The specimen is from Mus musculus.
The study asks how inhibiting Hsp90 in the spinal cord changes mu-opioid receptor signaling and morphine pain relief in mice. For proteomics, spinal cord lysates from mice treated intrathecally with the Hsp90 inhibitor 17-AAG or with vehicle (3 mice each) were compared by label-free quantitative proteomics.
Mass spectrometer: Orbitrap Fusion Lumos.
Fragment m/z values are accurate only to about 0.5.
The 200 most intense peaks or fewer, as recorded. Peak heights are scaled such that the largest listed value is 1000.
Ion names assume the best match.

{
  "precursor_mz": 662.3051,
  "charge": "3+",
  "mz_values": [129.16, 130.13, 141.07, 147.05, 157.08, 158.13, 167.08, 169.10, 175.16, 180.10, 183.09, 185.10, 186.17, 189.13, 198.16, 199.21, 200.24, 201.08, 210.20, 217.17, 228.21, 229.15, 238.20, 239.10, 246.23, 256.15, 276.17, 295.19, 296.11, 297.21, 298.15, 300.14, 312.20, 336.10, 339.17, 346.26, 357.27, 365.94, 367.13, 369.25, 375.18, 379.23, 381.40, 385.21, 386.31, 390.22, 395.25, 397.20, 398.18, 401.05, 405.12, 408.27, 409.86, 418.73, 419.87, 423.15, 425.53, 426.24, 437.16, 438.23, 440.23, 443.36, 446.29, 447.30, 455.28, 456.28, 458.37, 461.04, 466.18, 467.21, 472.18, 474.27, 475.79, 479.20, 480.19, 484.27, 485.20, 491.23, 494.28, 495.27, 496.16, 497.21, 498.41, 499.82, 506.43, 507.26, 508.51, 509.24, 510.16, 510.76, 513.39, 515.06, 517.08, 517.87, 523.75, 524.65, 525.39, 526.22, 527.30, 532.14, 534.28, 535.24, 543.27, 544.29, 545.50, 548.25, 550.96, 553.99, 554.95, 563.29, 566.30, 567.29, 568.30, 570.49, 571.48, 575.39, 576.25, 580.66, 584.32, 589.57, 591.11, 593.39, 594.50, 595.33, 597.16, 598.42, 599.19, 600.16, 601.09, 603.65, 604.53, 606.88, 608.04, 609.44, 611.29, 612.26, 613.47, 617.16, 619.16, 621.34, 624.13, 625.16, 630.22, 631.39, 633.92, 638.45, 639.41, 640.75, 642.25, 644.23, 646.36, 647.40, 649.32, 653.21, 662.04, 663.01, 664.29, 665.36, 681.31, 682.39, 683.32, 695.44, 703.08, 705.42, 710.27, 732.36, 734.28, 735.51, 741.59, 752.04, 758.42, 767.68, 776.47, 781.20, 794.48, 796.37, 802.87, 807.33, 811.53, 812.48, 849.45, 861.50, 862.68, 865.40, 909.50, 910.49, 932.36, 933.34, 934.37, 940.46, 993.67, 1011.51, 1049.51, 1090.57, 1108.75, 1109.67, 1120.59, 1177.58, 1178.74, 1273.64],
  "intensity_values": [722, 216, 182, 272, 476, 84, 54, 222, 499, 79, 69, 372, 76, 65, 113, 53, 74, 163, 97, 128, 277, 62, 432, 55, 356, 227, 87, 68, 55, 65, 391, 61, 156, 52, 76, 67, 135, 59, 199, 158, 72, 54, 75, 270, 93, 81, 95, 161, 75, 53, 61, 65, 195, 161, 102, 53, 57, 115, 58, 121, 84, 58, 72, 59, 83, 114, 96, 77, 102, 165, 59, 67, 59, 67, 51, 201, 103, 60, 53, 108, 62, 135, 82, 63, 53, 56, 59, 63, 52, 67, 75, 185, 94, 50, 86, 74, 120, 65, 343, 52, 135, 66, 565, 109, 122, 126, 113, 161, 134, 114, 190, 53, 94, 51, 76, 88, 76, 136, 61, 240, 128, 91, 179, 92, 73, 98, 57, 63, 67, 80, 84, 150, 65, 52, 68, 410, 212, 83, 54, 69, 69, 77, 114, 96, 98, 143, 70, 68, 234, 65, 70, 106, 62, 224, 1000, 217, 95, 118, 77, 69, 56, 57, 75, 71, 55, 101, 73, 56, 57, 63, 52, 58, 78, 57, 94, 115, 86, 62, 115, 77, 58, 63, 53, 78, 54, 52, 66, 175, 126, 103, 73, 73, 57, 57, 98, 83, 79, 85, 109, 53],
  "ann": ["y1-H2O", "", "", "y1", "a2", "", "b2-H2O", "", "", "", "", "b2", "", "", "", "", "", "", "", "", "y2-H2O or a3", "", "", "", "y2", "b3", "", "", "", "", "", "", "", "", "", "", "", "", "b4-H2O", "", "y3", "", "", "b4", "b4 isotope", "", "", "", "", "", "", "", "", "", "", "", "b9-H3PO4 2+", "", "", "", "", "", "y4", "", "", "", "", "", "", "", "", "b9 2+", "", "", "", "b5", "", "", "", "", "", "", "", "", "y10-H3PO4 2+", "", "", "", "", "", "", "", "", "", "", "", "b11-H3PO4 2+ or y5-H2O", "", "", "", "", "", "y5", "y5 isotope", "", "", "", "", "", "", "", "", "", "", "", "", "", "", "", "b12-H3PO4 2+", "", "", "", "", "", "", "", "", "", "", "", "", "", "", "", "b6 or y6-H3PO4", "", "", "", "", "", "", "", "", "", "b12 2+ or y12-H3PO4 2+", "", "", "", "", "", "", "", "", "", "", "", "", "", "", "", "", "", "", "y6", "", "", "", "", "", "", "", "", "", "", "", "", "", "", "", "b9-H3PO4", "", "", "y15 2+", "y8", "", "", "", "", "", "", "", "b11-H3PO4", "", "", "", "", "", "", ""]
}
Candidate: SPAEVKS(+79.97)PAEAKS(+79.97)PAEVK
Estimated probability: 0.95
Other contenders: -
Formula: C79H135N21O34P2 | Calculated monoisotopic mass: 1983.8956 Da | Bond coverage: 12 of 17 | Protein: Neurofilament heavy polypeptide (Nefh, P19246) | Residues: 697-714 | Order not shown by the fragments: S1-P2, K6-A9, A11-K12